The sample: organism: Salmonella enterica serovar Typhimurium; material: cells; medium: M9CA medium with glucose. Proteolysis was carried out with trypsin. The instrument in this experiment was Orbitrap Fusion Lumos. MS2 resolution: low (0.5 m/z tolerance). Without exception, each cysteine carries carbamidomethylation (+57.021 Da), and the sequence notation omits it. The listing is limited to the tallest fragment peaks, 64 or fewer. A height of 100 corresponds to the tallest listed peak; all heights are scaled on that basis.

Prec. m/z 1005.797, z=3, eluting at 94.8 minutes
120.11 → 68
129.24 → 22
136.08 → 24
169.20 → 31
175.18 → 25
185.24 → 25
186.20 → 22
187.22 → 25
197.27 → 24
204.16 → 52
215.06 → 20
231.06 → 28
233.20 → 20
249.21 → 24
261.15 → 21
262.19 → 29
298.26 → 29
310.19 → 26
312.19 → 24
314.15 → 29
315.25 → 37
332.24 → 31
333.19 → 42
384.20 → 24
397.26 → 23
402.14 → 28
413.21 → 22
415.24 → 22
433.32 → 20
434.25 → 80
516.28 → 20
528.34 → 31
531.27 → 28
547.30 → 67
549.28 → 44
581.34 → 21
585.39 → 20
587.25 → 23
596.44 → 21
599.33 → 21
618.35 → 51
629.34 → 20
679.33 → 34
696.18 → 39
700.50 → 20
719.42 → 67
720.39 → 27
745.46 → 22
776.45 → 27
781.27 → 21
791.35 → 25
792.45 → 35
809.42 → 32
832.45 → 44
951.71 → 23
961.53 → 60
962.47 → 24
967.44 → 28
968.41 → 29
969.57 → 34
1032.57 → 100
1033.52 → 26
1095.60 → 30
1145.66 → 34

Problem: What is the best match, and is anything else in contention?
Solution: ADNTM[+15.9949]FIGNDPVTDDTM[+15.9949]IAELTALTEGK, confident

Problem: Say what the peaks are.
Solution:
y10	1032.57
y4	434.25
immonium F	120.11
y5	547.30
y7	719.42
y9	961.53
y2	204.16
y6	618.35
b5	549.28
y8	832.45
y3	333.19
b6	696.18
y11	1145.66
b7	809.42
b5-H2O	531.27
b4	402.14
y7 isotope	720.39
y10 isotope	1033.52
b7-H2O	791.35
b2 or y2-NH3	187.22
b4-H2O	384.20
b14-H2O^2+	745.46

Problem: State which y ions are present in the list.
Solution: y2, y3, y4, y5, y6, y7, y8, y9, y10 and y11.

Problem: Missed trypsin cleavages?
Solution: Missed cleavages: none.

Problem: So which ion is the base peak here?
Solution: For m/z 1032.57, the assignment is y10: the last 10 residues (AELTALTEGK), charge 1+.